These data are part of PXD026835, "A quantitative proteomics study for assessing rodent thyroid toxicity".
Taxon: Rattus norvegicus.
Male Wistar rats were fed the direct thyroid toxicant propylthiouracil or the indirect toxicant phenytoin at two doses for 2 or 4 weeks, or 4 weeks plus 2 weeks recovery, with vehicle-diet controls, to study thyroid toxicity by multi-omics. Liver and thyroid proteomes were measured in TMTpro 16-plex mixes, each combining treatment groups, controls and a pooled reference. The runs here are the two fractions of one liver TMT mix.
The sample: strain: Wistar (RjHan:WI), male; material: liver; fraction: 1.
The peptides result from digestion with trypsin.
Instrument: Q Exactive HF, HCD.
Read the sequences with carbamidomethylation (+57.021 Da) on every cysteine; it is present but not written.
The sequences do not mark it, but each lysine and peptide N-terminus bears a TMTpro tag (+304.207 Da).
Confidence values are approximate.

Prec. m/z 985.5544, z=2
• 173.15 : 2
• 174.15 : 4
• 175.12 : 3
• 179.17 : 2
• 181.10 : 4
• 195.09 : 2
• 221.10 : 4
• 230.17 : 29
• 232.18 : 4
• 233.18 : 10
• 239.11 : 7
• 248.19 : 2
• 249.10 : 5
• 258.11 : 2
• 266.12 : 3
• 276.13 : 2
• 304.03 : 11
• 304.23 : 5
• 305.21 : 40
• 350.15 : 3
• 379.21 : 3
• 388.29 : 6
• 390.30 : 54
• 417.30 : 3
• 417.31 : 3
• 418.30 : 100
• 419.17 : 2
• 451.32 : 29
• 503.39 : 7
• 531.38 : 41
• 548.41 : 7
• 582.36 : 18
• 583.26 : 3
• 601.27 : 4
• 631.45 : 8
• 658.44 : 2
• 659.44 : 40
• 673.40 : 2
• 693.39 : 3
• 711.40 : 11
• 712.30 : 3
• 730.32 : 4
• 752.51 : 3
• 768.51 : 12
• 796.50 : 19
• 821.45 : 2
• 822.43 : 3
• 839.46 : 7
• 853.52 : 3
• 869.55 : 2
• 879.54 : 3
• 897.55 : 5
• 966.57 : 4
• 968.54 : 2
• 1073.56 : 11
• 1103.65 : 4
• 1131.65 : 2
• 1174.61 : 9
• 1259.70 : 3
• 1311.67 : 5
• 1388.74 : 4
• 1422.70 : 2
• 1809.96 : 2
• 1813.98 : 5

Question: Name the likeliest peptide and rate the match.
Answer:
#1 IIQHTSFQEMK: firm

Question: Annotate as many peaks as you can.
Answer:
451.32  y1
582.36  y2
711.40  y3
839.46  y4
1073.56  y6
1174.61  y7
1311.67  y8
418.30  b1
531.38  b2
659.44  b3
796.50  b4
897.55  b5
1131.65  b7
1259.70  b8
1388.74  b9
693.39  y3-H2O
821.45  y4-H2O
822.43  y4-NH3
1422.70  y9-NH3
879.54  b5-H2O
966.57  b6-H2O
390.30  a1
503.39  a2
631.45  a3
768.51  a4
869.55  a5
1103.65  a7
221.10  internal HT-H2O
239.11  internal HT
258.11  internal QE
266.12  internal QH
276.13  internal FQ
379.21  internal IQH
305.21  tag ion

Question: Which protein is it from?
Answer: Sulfotransferase 1E1 (Sult1e1, P52844), residues 223 to 233; it is shared, with other genes numbering 1.

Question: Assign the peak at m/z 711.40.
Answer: mz=711.40; ion=y3; description=the last 3 residues (EMK), charge 1+

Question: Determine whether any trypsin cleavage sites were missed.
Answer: The peptide contains none.

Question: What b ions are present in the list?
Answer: b1, b2, b3, b4, b5, b7, b8 and b9.